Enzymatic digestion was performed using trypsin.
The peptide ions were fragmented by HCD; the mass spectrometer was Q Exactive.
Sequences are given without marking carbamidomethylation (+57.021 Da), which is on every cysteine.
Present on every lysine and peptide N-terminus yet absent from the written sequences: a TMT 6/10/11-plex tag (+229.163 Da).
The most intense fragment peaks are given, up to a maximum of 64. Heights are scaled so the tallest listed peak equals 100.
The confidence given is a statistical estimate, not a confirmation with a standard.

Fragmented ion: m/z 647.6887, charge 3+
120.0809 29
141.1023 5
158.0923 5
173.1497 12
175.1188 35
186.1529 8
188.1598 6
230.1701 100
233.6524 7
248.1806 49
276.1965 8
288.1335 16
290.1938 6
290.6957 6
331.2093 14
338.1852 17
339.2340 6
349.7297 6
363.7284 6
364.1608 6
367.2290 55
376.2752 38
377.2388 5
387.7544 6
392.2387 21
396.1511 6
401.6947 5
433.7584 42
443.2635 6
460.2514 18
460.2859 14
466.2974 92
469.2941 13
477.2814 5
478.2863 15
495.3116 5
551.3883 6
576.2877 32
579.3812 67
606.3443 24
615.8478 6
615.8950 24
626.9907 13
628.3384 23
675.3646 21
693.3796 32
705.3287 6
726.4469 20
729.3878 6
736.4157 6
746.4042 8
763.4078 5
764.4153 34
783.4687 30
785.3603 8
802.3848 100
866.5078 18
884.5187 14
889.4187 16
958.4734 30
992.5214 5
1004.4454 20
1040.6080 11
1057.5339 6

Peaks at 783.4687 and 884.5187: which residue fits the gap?
The difference is 101.0500, which corresponds to threonine (T), residue mass 101.0477.

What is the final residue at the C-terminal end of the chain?
Arginine, R.

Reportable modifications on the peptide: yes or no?
No modification to report.

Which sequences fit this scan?
HVLFGTVGVPEHTYR [secure]

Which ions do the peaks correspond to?
y1 = 175.1188, y2 = 338.1852, y4 = 576.2877, y5 = 705.3287, y6 = 802.3848, y6++ = 401.6947, y8 = 958.4734, y9 = 1057.5339, b1 = 367.2290, b2 = 466.2974, b2++ = 233.6524, b3 = 579.3812, b3++ = 290.1938, b4 = 726.4469, b4++ = 363.7284, b5 = 783.4687, b5++ = 392.2387, b6 = 884.5187, b8 = 1040.6080, y1-NH3 = 158.0923, y6-NH3 = 785.3603, b6-H2O = 866.5078, b6-H2O++ = 433.7584, a1 = 339.2340, a3 = 551.3883, PEH internal = 364.1608, immonium F = 120.0809, tag ion = 230.1701

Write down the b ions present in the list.
b1, b2, b3, b4, b5, b6 and b8.

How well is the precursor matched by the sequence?
Expected m/z 647.6897; deviation -1.5 ppm.